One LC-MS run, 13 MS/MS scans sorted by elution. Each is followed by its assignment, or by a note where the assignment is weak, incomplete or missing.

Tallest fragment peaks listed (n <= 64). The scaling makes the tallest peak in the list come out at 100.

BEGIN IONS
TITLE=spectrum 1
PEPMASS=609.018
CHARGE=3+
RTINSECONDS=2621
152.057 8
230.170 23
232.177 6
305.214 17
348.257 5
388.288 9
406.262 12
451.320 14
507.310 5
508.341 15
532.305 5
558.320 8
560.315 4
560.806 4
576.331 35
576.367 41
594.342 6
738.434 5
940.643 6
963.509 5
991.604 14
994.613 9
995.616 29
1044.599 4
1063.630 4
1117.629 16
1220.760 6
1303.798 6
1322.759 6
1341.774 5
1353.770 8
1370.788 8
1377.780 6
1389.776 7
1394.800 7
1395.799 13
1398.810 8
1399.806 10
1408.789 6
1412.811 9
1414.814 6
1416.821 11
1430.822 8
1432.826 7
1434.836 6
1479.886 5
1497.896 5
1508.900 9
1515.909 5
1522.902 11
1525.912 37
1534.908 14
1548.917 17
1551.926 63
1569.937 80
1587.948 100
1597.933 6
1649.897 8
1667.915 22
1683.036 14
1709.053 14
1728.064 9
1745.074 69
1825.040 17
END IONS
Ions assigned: 451.320 y1 | 508.341 y2 | 940.643 y3 | 406.262 b1 | 507.310 b2 | 1220.760 y6-H3PO4 | 576.331 b3-H3PO4 | 1825.040 p | 305.214 cleaved tag
Candidate: (tmtpro)-TTS(ph)PNK(tmtpro)GK(tmtpro) (probable)
Intensity explained: 13%
Precursor neutral mass: 1824.032 Da

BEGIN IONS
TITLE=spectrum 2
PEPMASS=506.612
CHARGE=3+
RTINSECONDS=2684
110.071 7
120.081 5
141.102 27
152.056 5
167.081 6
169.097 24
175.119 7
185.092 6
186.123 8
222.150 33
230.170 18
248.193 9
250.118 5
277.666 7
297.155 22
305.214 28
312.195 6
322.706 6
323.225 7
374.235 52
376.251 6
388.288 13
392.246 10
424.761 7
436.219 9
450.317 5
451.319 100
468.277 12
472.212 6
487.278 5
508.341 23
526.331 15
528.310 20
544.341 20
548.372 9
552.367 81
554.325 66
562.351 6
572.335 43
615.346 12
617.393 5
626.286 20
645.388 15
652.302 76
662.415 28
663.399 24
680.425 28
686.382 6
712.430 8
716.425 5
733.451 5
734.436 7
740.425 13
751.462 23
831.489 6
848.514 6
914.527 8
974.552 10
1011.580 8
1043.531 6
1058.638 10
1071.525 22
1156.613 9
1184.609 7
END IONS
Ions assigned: 451.319 y1 | 552.367 y2 | 680.425 y3 | 751.462 y4 | 848.514 y5 | 424.761 y5²⁺ | 472.212 b1 | 662.415 y3-H2O | 663.399 y3-NH3 | 733.451 y4-H2O | 734.436 y4-NH3 | 831.489 y5-NH3 | 572.335 b3-H3PO4 | 652.302 b3-H2O | 740.425 b5-H3PO4 | 141.102 internal-PA-CO | 169.097 internal-PA | 297.155 internal-PAQ | 305.214 cleaved tag
Candidate: (tmtpro)-S(ph)PTPAQTK(tmtpro) (secure)
Intensity explained: 50%
Precursor neutral mass: 1516.814 Da

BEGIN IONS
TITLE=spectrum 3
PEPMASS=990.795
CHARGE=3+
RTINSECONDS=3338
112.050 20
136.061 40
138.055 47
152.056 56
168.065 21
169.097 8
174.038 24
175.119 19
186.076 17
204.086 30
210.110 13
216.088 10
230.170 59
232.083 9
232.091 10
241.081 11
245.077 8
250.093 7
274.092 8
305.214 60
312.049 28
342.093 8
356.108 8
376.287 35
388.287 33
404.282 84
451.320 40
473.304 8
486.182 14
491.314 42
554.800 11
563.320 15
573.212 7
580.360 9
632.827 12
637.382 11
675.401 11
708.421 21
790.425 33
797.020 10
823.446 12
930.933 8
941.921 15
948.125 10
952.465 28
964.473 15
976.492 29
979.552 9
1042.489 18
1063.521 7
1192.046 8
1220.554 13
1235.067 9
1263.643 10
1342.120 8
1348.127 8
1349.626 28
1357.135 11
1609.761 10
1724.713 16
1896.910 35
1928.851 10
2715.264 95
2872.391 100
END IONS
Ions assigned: 451.320 y1 | 580.360 y2 | 637.382 y3 | 708.421 y4 | 823.446 y5 | 979.552 y6 | 554.800 y7²⁺ | 404.282 b1 | 491.314 b2 | 675.401 b4 | 790.425 b5 | 976.492 b7 | 1063.521 b8 | 1263.643 b10 | 632.827 y9-H3PO4²⁺ | 1609.761 y12-H3PO4 | 1896.910 y15-H3PO4 | 1235.067 y21-H3PO4²⁺ | 473.304 b2-H2O | 376.287 a1 | 486.182 internal-PSDAD | 573.212 internal-PSDADS | 305.214 cleaved tag
Candidate: (tmtpro)-VSPSDADSTVSEESS(ph)ERDAGEK(tmtpro) (favoured); (tmtpro)-VSPSDADSTVSEES(ph)SERDAGEK(tmtpro) (outside chance)
Precursor neutral mass: 2969.363 Da

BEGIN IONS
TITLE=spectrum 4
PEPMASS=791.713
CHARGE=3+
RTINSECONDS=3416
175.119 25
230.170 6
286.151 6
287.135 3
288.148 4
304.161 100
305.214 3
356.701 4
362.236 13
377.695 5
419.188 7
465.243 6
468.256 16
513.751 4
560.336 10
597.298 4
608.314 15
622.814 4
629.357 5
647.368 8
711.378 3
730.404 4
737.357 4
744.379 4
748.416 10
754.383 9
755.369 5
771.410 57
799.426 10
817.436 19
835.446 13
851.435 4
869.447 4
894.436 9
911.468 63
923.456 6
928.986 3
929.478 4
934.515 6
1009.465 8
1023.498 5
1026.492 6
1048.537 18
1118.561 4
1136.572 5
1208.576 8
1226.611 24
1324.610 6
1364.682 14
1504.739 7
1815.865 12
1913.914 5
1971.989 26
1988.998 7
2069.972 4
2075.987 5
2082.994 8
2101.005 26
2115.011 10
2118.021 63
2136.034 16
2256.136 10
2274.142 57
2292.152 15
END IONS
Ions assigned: 175.119 y1 | 304.161 y2 | 419.188 y3 | 288.148 y4²⁺ | 771.410 y6 | 362.236 b1 | 560.336 b3 | 647.368 b4 | 748.416 b5 | 835.446 b6 | 934.515 b7 | 1136.572 b9 | 1364.682 b11 | 2069.972 b17 | 286.151 y2-H2O | 287.135 y2-NH3 | 754.383 y6-NH3 | 377.695 y6-NH3²⁺ | 911.468 y8-H3PO4 | 1026.492 y9-H3PO4 | 513.751 y9-H3PO4²⁺ | 1226.611 y11-H3PO4 | 1913.914 y18-H3PO4 | 629.357 b4-H2O | 730.404 b5-H2O | 817.436 b6-H2O | 1118.561 b9-H2O | 1504.739 b13-H3PO4 | 928.986 b16-H3PO4²⁺ | 1971.989 b17-H3PO4 | 468.256 internal-PVRD | 597.298 internal-PVRDE | 305.214 cleaved tag
Candidate: (tmtpro)-GPTSTSVDSIDGT(ph)PVRDER (secure)
Intensity explained: 58%
Precursor neutral mass: 2372.117 Da

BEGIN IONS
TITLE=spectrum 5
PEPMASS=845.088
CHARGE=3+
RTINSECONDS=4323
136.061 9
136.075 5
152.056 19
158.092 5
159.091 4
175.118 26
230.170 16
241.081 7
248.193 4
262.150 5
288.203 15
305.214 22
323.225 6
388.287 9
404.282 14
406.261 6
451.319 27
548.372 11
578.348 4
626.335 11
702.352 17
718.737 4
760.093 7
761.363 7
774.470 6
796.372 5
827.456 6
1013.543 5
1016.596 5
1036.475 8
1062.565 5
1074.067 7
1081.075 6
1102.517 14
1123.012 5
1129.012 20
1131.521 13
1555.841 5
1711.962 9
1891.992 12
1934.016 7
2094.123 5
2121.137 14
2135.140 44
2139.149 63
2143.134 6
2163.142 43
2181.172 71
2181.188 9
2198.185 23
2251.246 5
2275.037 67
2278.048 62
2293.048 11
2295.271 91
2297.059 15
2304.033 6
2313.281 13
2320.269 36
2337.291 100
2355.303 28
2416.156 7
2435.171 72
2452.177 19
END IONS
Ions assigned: 175.118 y1 | 404.282 b1 | 578.348 b3 | 774.470 b5 | 1016.596 b7 | 158.092 y1-NH3 | 626.335 y5-H3PO4 | 1711.962 b13-H3PO4 | 305.214 cleaved tag
Candidate: (tmtpro)-VSSPVLETVQQRT(ph)PS(ph)RER (uncertain); (tmtpro)-VSSPVLET(ph)VQQRTPS(ph)RER (outside chance); (tmtpro)-VSSPVLET(ph)VQQRT(ph)PSRER (outside chance)
Precursor neutral mass: 2532.242 Da

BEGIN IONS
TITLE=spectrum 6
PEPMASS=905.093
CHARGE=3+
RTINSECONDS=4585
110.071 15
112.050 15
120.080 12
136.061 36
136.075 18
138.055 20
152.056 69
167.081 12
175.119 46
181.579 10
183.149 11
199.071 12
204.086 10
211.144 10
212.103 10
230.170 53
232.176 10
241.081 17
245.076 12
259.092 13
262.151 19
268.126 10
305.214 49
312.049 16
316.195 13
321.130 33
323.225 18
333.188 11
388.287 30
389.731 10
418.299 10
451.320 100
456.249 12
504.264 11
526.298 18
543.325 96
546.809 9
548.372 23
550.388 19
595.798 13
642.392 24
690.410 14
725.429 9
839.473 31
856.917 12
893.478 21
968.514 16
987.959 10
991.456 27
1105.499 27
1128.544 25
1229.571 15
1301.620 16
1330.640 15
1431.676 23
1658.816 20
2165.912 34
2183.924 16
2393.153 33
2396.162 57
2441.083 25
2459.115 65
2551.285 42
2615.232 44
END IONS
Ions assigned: 175.119 y1 | 262.151 y2 | 333.188 y3 | 543.325 y5 | 642.392 y6 | 991.456 b5 | 1105.499 b6 | 526.298 y5-NH3 | 725.429 y7-CH4SO | 839.473 y8-CH4SO | 968.514 y9-CH4SO | 1128.544 y10-CH4SO | 1330.640 y12-CH4SO | 1658.816 y15-CH4SO | 316.195 b3-H3PO4²⁺ | 389.731 b4-H3PO4²⁺ | 893.478 b5-H3PO4 | 504.264 b6-H3PO4²⁺ | 1301.620 b8-H2O | 856.917 b12-H3PO4²⁺ | 120.080 imm(F) | 305.214 cleaved tag
Candidate: (tmtpro)-TRS(ph)FDNLTTTC(cam)ENM(ox)VPLASR (probable); (tmtpro)-T(ph)RSFDNLTTTC(cam)ENM(ox)VPLASR (outside chance)
Intensity explained: 34%
Precursor neutral mass: 2712.257 Da

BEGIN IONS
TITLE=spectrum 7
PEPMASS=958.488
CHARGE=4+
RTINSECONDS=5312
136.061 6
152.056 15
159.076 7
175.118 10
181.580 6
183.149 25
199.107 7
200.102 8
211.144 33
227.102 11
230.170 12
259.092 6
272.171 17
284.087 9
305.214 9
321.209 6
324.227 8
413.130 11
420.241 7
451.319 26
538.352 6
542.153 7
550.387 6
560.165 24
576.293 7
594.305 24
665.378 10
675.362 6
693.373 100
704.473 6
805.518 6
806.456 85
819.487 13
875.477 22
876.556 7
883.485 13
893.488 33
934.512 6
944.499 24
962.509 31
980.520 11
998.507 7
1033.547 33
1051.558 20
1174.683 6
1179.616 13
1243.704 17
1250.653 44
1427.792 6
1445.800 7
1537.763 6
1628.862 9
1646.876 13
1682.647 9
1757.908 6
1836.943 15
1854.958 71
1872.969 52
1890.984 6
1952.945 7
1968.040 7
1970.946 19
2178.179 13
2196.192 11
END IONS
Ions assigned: 175.118 y1 | 272.171 y2 | 704.473 y3 | 805.518 y4 | 876.556 y5 | 1970.946 y16 | 420.241 b1 | 594.305 b3 | 693.373 b4 | 806.456 b5 | 893.488 b6 | 980.520 b7 | 1051.558 b8 | 1179.616 b9 | 1250.653 b10 | 1537.763 b13 | 1174.683 y8-H3PO4 | 1445.800 y11-H3PO4 | 1646.876 y14-H3PO4 | 1872.969 y16-H3PO4 | 1952.945 y16-H2O | 2196.192 y19-H3PO4 | 576.293 b3-H2O | 675.362 b4-H2O | 875.477 b6-H2O | 962.509 b7-H2O | 1033.547 b8-H2O | 665.378 a4 | 159.076 internal-SA | 183.149 internal-PL-CO | 199.107 internal-EP-CO | 200.102 internal-AQ | 211.144 internal-PL | 227.102 internal-EP | 324.227 internal-PLL | 305.214 cleaved tag
Candidate: (tmtpro)-DSSVLSSAQAASEPLLPEGSGPSSS(ph)QTATK(tmtpro)PR (uncertain); (tmtpro)-DSSVLSSAQAASEPLLPEGSGPSSSQT(ph)ATK(tmtpro)PR (uncertain); (tmtpro)-DSSVLSSAQAASEPLLPEGSGPS(ph)SSQTATK(tmtpro)PR (outside chance); (tmtpro)-DSSVLSSAQAASEPLLPEGSGPSS(ph)SQTATK(tmtpro)PR (outside chance)
Precursor neutral mass: 3829.923 Da

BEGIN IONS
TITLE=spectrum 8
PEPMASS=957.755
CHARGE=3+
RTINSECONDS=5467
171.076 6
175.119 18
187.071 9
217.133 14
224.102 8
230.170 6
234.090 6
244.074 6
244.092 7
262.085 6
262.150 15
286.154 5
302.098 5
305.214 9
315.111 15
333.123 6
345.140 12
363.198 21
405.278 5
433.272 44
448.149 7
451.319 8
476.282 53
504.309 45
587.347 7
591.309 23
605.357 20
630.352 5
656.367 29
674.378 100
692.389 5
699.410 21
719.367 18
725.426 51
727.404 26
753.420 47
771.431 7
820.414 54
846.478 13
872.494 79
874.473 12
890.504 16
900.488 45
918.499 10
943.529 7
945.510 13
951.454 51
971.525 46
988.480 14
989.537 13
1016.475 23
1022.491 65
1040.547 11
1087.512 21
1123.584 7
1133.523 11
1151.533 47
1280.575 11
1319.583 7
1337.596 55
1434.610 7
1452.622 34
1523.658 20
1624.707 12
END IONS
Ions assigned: 175.119 y1 | 262.150 y2 | 363.198 y3 | 476.282 y4 | 591.309 y5 | 719.367 y6 | 820.414 y7 | 951.454 y8 | 1022.491 y9 | 1151.533 y10 | 1280.575 y11 | 1337.596 y12 | 1452.622 y13 | 1523.658 y14 | 1624.707 y15 | 433.272 b1 | 504.309 b2 | 605.357 b3 | 1016.475 b6 | 1087.512 b7 | 1133.523 y10-H2O | 1319.583 y12-H2O | 1434.610 y13-H2O | 587.347 b3-H2O | 674.378 b4-H3PO4 | 771.431 b5-H3PO4 | 918.499 b6-H3PO4 | 989.537 b7-H3PO4 | 405.278 a1 | 988.480 a6 | 187.071 internal-AD | 234.090 internal-C(cam)T-CO | 244.074 internal-C(cam)T-H2O | 244.092 internal-QD | 262.085 internal-C(cam)T | 302.098 internal-DGE | 315.111 internal-AC(cam)T-H2O | 333.123 internal-AC(cam)T | 345.140 internal-TQD | 448.149 internal-C(cam)TAD | 305.214 cleaved tag
Candidate: (tmtpro)-QATS(ph)PFAC(cam)TADGEEAMTQDLTSR (secure)
Intensity explained: 65%
Precursor neutral mass: 2870.243 Da

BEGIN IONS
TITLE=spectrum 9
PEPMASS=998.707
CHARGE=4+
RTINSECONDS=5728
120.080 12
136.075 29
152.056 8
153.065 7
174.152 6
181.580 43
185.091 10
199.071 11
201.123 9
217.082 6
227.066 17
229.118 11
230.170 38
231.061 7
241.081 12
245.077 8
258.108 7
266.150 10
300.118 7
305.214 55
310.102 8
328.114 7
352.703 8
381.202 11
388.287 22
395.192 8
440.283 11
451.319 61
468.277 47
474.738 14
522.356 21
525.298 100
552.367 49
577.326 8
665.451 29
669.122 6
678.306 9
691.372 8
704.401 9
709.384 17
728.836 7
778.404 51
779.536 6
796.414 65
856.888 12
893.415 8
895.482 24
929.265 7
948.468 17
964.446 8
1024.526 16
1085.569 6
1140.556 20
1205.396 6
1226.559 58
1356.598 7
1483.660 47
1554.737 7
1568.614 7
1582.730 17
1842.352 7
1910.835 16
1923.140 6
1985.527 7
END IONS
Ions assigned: 451.319 y1 | 552.367 y2 | 665.451 y3 | 704.401 b3 | 352.703 b3²⁺ | 948.468 b5 | 474.738 b5²⁺ | 1226.559 b7 | 678.306 b8²⁺ | 1483.660 b9 | 1582.730 b10 | 1554.737 a10 | 136.075 imm(Y) | 305.214 cleaved tag
Candidate: (tmtpro)-RQDEDYDEQVEES(ph)LQDEDDNDVYILTK(tmtpro) (uncertain); (tmtpro)-RQDEDYDEQVEESLQDEDDNDVY(ph)ILTK(tmtpro) (uncertain)
Precursor neutral mass: 3990.799 Da

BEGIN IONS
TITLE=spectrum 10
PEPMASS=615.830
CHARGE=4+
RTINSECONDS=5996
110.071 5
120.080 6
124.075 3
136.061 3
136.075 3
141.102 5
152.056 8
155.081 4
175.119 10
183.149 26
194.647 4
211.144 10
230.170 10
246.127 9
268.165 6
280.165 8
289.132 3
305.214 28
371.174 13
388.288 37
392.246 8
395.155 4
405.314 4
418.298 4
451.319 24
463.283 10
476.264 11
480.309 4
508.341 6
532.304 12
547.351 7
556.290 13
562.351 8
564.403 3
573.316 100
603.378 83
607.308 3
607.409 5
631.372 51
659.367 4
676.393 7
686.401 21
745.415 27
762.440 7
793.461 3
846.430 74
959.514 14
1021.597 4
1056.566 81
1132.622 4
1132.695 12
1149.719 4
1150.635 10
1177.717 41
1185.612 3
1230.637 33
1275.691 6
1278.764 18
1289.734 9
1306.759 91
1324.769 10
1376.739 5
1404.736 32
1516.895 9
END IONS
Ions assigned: 175.119 y1 | 476.264 y4 | 573.316 y5 | 686.401 y6 | 846.430 y7 | 959.514 y8 | 1056.566 y9 | 1185.612 y10 | 392.246 b1 | 463.283 b2 | 1275.691 b6 | 1404.736 b7 | 289.132 y2-NH3 | 556.290 y5-NH3 | 532.304 b3-H3PO4 | 631.372 b4-H3PO4 | 745.415 b5-H3PO4 | 1177.717 b6-H3PO4 | 1306.759 b7-H3PO4 | 1516.895 b9-H3PO4 | 1376.739 a7 | 155.081 internal-PG | 183.149 internal-PI-CO | 211.144 internal-PI | 268.165 internal-LPG | 371.174 internal-PIC(cam) | 547.351 internal-NK(tmtpro) | 562.351 internal-K(tmtpro)E | 676.393 internal-NK(tmtpro)E | 305.214 cleaved tag
Candidate: (tmtpro)-SAS(ph)VNK(tmtpro)EPIC(cam)LPGIMR (secure)
Intensity explained: 67%
Precursor neutral mass: 2459.291 Da

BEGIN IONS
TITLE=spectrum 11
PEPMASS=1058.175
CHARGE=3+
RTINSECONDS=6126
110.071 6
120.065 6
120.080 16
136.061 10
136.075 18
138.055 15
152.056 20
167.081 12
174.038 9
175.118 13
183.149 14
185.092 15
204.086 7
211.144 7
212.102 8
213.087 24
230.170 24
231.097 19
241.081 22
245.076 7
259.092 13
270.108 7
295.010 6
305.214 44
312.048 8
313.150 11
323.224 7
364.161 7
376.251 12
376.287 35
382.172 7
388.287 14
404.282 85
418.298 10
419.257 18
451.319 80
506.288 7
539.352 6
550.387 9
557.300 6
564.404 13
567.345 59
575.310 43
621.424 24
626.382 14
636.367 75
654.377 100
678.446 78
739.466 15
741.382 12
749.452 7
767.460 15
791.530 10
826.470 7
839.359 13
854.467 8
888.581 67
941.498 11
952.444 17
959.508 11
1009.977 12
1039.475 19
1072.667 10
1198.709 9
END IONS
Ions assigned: 451.319 y1 | 564.404 y2 | 621.424 y3 | 678.446 y4 | 791.530 y5 | 888.581 y6 | 1072.667 y8 | 419.257 b1 | 506.288 b2 | 1198.709 y10-H3PO4 | 575.310 b3-H3PO4 | 839.359 b5-H2O | 952.444 b6-H2O | 959.508 b7-H3PO4 | 1039.475 b7-H2O | 313.150 internal-PNT | 120.080 imm(F) | 305.214 cleaved tag
Candidate: (tmtpro)-NSS(ph)PSISPNTSFASDGS(ph)PSPLGGIK(tmtpro) (uncertain); (tmtpro)-NSS(ph)PS(ph)ISPNTSFASDGSPSPLGGIK(tmtpro) (outside chance); (tmtpro)-NSS(ph)PSIS(ph)PNTSFASDGSPSPLGGIK(tmtpro) (outside chance); (tmtpro)-NSS(ph)PSISPNTS(ph)FASDGSPSPLGGIK(tmtpro) (outside chance)
Precursor neutral mass: 3171.503 Da

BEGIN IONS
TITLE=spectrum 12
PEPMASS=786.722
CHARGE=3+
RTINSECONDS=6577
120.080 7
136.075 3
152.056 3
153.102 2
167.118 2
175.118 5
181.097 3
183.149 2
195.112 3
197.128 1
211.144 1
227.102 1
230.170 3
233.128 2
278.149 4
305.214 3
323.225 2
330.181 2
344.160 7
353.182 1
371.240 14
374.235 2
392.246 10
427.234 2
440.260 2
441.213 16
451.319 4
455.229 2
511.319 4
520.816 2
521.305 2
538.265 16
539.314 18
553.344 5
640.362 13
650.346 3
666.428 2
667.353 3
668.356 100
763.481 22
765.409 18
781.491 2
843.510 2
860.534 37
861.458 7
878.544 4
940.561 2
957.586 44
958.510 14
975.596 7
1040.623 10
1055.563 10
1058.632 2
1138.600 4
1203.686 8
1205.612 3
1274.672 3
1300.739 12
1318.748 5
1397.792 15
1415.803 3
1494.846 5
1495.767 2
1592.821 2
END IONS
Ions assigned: 175.118 y1 | 371.240 y3 | 861.458 y7 | 958.510 y8 | 1055.563 y9 | 392.246 b1 | 539.314 b2 | 668.356 b3 | 765.409 b4 | 440.260 y4-H3PO4 | 553.344 y5-H3PO4 | 666.428 y6-H3PO4 | 763.481 y7-H3PO4 | 860.534 y8-H3PO4 | 957.586 y9-H3PO4 | 1138.600 y10-H3PO4 | 1495.767 y13-H3PO4 | 1592.821 y14-H3PO4 | 521.305 b2-H2O | 650.346 b3-H2O | 1205.612 b8-H3PO4 | 511.319 a2 | 640.362 a3 | 167.118 internal-PP-CO | 183.149 internal-PI-CO | 195.112 internal-PP | 197.128 internal-PV | 211.144 internal-PI | 227.102 internal-EP | 455.229 internal-PPPY | 120.080 imm(F) | 136.075 imm(Y) | 305.214 cleaved tag
Candidate: (tmtpro)-SFEPPPYT(ph)PPPILS(ph)PVR (probable)
Intensity explained: 71%
Precursor neutral mass: 2357.144 Da

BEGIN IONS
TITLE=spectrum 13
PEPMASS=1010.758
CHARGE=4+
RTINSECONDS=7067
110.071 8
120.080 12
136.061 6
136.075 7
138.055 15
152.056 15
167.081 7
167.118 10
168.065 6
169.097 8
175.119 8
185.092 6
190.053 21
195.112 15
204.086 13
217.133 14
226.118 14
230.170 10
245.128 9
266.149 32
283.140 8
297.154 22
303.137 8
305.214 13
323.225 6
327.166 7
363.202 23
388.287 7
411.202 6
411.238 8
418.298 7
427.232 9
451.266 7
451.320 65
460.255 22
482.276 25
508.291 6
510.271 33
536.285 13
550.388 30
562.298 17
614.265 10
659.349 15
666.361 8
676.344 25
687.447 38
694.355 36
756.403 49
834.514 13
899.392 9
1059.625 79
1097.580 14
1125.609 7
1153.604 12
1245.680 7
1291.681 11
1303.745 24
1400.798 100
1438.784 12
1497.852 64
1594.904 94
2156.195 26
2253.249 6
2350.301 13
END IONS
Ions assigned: 451.320 y1 | 550.388 y2 | 687.447 y3 | 834.514 y4 | 1059.625 y6 | 1303.745 y8 | 1400.798 y9 | 1497.852 y10 | 1594.904 y11 | 2156.195 y17 | 2253.249 y18 | 2350.301 y19 | 190.053 b1 | 303.137 b2 | 899.392 b9-H3PO4 | 167.081 internal-PS-H2O | 167.118 internal-PP-CO | 169.097 internal-PA | 185.092 internal-PS | 195.112 internal-PP | 217.133 internal-PF-CO | 226.118 internal-QP | 245.128 internal-PF | 266.149 internal-PPA | 283.140 internal-PGQ | 297.154 internal-PAQ | 327.166 internal-QTP | 363.202 internal-PPAP | 460.255 internal-PPPPA | 510.271 internal-PPAPF | 536.285 internal-PPPPF | 562.298 internal-PPAPAQ | 110.071 imm(H) | 120.080 imm(F) | 305.214 cleaved tag
Candidate: (ac)-M(ox)LSGS(ph)PGQTPPAPFPSPPPPAPAQPPPPFPQFHVK(tmtpro) (uncertain); (ac)-M(ox)LSGSPGQT(ph)PPAPFPSPPPPAPAQPPPPFPQFHVK(tmtpro) (outside chance); (ac)-M(ox)LSGSPGQTPPAPFPS(ph)PPPPAPAQPPPPFPQFHVK(tmtpro) (outside chance); (ac)-M(ox)LS(ph)GSPGQTPPAPFPSPPPPAPAQPPPPFPQFHVK(tmtpro) (outside chance)
Precursor neutral mass: 4039.003 Da

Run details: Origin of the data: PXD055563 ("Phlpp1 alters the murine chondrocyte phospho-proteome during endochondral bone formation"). Biological source: Mus musculus. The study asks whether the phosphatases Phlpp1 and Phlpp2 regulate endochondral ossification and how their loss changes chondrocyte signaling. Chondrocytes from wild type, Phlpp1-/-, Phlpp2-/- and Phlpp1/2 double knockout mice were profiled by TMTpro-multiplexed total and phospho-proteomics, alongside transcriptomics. Experimental condition: material: chondrocytes; extract: phosphopeptide enriched (Fe-NTA); fraction: 07. Proteolytic enzyme: trypsin. MS used: Orbitrap Fusion Lumos.